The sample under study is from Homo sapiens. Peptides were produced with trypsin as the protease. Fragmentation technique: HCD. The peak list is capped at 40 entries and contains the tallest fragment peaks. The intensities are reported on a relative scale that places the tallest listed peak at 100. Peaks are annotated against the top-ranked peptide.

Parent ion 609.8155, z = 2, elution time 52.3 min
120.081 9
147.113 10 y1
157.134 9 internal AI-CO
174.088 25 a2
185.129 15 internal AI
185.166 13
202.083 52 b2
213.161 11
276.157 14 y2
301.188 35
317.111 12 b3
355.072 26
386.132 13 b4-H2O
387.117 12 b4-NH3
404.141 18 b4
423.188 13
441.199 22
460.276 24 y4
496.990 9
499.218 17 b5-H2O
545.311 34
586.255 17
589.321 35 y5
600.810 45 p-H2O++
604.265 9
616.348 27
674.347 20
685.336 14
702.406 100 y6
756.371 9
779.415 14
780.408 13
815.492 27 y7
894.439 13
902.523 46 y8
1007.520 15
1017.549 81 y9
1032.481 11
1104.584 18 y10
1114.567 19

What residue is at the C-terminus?
Residue: lysine (K).

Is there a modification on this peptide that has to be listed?
Yep: deamidation on Q10.

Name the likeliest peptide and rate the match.
NSDSILEAIQ(+0.98)K (very high, 99%)